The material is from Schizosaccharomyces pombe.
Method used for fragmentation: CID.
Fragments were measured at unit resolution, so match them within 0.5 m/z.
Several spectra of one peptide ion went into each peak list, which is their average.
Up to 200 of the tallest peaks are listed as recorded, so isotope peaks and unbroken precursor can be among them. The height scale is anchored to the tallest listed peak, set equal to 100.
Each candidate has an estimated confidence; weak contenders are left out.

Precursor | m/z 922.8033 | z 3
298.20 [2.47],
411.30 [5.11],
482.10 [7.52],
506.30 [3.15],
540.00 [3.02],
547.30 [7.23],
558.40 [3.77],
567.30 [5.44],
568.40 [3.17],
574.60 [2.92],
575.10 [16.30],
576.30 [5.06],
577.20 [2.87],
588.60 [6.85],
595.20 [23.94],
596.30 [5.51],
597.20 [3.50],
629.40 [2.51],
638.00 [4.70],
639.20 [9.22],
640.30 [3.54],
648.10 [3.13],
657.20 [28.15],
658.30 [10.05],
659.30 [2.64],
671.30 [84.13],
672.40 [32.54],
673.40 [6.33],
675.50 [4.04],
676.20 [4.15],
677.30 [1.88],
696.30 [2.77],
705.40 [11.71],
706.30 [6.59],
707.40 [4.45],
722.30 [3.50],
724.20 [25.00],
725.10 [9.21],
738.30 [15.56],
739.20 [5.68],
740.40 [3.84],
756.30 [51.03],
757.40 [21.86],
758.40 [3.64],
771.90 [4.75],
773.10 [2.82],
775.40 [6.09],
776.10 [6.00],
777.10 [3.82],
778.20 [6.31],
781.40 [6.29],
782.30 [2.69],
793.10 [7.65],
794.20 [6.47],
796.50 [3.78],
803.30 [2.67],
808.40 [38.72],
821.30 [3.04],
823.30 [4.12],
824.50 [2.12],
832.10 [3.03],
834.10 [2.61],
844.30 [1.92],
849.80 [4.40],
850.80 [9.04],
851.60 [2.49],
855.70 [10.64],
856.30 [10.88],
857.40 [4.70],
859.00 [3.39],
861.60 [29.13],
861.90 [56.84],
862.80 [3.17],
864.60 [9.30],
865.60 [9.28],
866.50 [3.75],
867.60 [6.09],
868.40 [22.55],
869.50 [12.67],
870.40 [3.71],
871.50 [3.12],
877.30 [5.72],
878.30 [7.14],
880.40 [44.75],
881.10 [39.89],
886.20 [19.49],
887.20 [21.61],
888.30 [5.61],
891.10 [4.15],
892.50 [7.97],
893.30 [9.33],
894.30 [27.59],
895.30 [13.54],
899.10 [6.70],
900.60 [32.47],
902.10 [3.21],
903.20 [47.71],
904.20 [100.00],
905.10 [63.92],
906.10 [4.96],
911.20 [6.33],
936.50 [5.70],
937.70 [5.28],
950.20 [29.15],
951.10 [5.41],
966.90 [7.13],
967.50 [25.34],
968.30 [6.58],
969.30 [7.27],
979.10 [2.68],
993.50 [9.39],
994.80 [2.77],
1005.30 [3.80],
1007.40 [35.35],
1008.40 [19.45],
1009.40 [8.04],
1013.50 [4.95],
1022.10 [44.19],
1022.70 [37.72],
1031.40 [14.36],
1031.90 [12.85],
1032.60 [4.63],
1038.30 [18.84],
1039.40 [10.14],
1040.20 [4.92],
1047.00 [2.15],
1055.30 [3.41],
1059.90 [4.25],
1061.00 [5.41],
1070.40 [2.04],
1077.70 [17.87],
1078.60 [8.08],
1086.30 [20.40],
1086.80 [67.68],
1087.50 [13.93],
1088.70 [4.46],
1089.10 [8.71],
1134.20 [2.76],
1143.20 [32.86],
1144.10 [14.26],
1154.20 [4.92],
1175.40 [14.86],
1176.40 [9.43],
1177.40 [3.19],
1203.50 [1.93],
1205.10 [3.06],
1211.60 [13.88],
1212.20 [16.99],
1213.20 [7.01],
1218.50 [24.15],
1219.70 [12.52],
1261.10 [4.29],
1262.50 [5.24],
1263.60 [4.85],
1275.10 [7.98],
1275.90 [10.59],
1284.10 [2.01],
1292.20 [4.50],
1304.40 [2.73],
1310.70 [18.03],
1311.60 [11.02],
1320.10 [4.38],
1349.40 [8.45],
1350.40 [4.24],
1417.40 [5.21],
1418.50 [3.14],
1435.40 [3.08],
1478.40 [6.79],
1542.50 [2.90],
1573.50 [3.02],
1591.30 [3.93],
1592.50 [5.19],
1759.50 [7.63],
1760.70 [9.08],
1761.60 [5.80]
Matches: {"ALC[Carbamidomethyl]HLEGIIPALESSHAVYGGMELAK": "99%"}
PTMs: carbamidomethylation on C3; Protein's organism: Schizosaccharomyces pombe; Order not fixed by the main ion series: A1-L2, P10-S14, G21-E23
Fragment assignments: 482.10 (b4) | 595.20 (b5) | 596.30 (b5 13C) | 705.40 (y7) | 724.20 (b6) | 725.10 (b6 13C) | 808.40 (y23(3+)) | 861.60 (y24(3+)) | 868.40 (y8) | 869.50 (y8 13C) | 880.40 (y17(2+)) | 894.30 (b8) | 895.30 (b8 13C) | 900.60 (b17(2+)) | 950.20 (b18(2+)) | 967.50 (y9) | 993.50 (y19(2+)) | 1007.40 (b9) | 1008.40 (b9 13C) | 1022.10 (y20(2+)) | 1031.40 (b19(2+)) | 1038.30 (y10) | 1039.40 (y10 13C) | 1059.90 (b20(2+)) | 1086.80 (y21(2+)) | 1143.20 (y22(2+)) | 1175.40 (y11) | 1176.40 (y11 13C) | 1211.60 (y23(2+)) | 1218.50 (b23(2+)) | 1262.50 (y12) | 1263.60 (y12 13C) | 1275.10 (b24(2+)) | 1310.70 (b25(2+))